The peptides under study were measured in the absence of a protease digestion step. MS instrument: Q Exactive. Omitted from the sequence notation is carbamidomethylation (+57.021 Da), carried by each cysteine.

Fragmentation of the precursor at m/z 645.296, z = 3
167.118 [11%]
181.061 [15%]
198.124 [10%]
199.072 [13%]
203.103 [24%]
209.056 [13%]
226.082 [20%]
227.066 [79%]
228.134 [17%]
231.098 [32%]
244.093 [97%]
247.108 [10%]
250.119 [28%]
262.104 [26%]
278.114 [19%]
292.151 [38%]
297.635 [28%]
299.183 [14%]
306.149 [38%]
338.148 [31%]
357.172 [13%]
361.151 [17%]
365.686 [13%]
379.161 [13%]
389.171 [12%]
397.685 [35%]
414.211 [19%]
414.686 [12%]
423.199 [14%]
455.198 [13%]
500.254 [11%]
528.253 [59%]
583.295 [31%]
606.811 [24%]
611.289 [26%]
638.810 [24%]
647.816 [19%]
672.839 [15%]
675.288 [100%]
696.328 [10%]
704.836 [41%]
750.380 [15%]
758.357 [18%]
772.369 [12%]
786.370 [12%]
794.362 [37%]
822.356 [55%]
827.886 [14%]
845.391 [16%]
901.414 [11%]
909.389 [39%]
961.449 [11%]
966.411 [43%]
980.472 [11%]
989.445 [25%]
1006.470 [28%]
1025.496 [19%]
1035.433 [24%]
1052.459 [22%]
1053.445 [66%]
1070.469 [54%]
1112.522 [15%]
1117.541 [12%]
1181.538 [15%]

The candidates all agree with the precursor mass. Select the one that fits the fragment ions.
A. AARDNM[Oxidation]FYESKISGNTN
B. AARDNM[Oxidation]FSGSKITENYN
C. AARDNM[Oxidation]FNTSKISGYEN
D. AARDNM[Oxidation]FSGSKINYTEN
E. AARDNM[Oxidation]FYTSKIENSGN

It is D, AARDNM[Oxidation]FSGSKINYTEN.

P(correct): 0.99
Fragment assignments: 262.10 is y2; 1025.50 is y9; 1112.52 is y10; 299.18 is b3; 414.21 is b4; 528.25 is b5; 675.29 is b6; 338.15 is b6^2; 822.36 is b7; 909.39 is b8; 455.20 is b8^2; 966.41 is b9; 1053.45 is b10; 1181.54 is b11; 647.82 is b12^2; 704.84 is b13^2; 786.37 is b14^2; 901.41 is b16^2; 244.09 is y2-H2O; 611.29 is b6-CH4SO; 758.36 is b7-CH4SO; 845.39 is b8-CH4SO; 989.45 is b10-CH4SO; 1035.43 is b10-H2O; 1117.54 is b11-CH4SO; 638.81 is b12-H2O^2; 696.33 is b13-NH3^2; 827.89 is b15-H2O^2; 500.25 is a5; 794.36 is a7; 203.10 is internal TE-CO; 228.13 is internal IN; 231.10 is internal TE; 250.12 is internal NY-CO; 278.11 is internal NY; 361.15 is internal NYT-H2O; 379.16 is internal NYT